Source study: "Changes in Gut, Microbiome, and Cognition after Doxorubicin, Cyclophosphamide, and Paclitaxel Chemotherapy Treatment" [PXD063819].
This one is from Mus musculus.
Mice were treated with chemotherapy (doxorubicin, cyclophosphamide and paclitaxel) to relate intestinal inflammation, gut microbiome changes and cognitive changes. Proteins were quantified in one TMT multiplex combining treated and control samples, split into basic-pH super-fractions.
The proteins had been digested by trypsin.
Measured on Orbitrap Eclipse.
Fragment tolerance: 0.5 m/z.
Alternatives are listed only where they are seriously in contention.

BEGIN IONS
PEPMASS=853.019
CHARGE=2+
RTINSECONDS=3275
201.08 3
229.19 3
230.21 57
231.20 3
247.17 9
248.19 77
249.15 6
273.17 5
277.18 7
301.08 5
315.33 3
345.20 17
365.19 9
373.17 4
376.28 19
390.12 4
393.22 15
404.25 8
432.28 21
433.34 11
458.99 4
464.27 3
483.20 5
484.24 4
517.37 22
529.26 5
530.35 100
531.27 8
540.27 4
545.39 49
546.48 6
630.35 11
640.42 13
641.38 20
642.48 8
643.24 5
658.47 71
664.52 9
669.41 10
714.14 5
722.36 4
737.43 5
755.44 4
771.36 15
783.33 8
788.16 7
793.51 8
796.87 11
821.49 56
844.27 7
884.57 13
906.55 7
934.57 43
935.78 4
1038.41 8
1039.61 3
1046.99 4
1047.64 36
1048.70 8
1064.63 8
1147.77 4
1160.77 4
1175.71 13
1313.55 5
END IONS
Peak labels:
376.28	y1
433.34	y2
530.35	y3
771.36	y5
884.57	y6
1047.64	y7
1160.77	y8
345.20	b1
432.28	b2
545.39	b3
821.49	b5
934.57	b6
1175.71	b8
404.25	a2
517.37	a3
630.35	a4
793.51	a5
906.55	a6
1147.77	a8
640.42	b4-H2O or y4-H2O
641.38	y4-NH3 or b4-NH3
658.47	y4 or b4
531.27	y3 isotope
546.48	b3 isotope
1048.70	y7 isotope
Best candidate: (+229.16)-DSLIYLLQPGK(+229.16)
Match probability: 99%
Elemental formula: C74[13C]8H135N15[15N]2O21
Monoisotopic mass: 1704.0228 Da
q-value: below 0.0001
Protein: Thiamine pyrophosphokinase 1 (Tpk1, Q9R0M5)
Protein positions: 159-169
Organism: Mus musculus
Precursor neutral mass: 1704.023 Da